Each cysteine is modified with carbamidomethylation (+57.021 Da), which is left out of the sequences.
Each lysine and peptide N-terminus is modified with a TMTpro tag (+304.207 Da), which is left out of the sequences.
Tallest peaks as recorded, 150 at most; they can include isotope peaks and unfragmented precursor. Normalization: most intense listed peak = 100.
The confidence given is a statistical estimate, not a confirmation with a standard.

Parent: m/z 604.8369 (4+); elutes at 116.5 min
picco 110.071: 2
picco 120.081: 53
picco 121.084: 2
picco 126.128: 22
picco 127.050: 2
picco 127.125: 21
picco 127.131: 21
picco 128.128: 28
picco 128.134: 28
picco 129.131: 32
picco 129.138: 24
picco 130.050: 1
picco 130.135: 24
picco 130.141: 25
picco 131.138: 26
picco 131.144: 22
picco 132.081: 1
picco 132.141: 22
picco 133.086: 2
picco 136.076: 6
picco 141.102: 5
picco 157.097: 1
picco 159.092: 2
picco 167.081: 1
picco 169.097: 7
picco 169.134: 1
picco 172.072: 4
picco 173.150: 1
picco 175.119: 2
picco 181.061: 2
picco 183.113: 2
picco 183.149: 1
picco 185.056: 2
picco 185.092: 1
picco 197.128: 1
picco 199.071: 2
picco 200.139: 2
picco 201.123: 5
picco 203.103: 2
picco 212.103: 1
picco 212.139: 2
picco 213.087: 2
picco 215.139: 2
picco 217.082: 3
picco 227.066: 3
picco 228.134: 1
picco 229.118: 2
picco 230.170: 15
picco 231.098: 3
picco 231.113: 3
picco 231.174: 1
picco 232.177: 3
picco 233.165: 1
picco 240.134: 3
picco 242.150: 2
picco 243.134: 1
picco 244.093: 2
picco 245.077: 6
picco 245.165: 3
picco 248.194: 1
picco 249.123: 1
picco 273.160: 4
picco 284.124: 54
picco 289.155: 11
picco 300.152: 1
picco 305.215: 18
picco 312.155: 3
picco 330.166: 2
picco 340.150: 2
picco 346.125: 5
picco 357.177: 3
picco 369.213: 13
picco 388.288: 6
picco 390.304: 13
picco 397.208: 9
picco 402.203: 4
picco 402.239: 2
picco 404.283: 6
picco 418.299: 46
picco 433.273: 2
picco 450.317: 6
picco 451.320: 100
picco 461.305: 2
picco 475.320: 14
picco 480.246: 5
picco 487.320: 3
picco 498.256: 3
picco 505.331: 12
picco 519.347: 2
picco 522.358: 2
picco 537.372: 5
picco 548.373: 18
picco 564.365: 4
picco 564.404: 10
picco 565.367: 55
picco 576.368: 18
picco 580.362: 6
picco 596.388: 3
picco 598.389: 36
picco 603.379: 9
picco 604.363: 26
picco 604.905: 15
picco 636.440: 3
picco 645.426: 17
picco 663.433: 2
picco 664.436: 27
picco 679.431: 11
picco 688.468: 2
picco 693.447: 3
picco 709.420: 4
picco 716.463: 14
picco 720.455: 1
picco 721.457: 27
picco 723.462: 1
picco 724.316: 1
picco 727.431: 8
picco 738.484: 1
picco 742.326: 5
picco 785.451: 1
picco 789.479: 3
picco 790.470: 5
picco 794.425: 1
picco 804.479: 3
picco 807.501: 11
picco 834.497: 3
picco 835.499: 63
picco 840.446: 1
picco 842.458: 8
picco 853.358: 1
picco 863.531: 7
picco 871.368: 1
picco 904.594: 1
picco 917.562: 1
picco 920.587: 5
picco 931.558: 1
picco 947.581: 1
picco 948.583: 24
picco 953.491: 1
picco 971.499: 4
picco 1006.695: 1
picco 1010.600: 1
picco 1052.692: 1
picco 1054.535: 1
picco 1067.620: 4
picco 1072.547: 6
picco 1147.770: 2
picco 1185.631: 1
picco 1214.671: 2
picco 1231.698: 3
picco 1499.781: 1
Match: LFVGNLPADITEDEFK, probability 0.99
Elemental formula: C99[13C]14H176N20[15N]4O33; Bonds covered: 13 of 15; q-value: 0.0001; Source protein: Splicing factor, proline- and glutamine-rich (Sfpq, Q8VIJ6); Species: Mus musculus; Residues the ladder does not order: P7-D9
Assignments:
451.320: y1
835.499: b5
565.367: b2
284.124: internal PAD
120.081: imm F
418.299: b1
598.389: y2
129.131: reporter ion
128.134: reporter ion
128.128: reporter ion
721.457: b4
664.436: b3
131.138: reporter ion
130.141: reporter ion
948.583: b6
130.135: reporter ion
129.138: reporter ion
126.128: reporter ion
132.141: reporter ion
131.144: reporter ion
127.131: reporter ion
127.125: reporter ion
305.215: tag ion
390.304: a1
807.501: a5
397.208: internal LPAD
727.431: y3
842.458: y4
169.097: internal PA
1072.547: y6
245.077: internal ED
537.372: a2
141.102: internal PA-CO
920.587: a6
346.125: internal TED
201.123: internal DI-CO
172.072: internal GN
971.499: y5
709.420: y3-H2O
231.098: internal TE
1231.698: b9
227.066: internal ED-H2O
217.082: internal ED-CO
636.440: a3
498.256: internal PADIT
312.155: internal DIT-H2O
121.084: imm F 13C
229.118: internal DI
330.166: internal DIT
203.103: internal TE-CO
215.139: internal IT
213.087: internal TE-H2O
200.139: internal NL-CO
1214.671: b9-NH3
197.128: internal IT-H2O
953.491: y5-H2O
931.558: b6-NH3
1185.631: y7
228.134: internal NL
157.097: internal VG
1054.535: y6-H2O

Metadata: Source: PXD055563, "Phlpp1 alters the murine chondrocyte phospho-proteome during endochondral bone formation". Biological source: Mus musculus. Experimental condition: material: chondrocytes; extract: total protein (unenriched); fraction: 08. Digested with trypsin. Instrument: Orbitrap Fusion Lumos.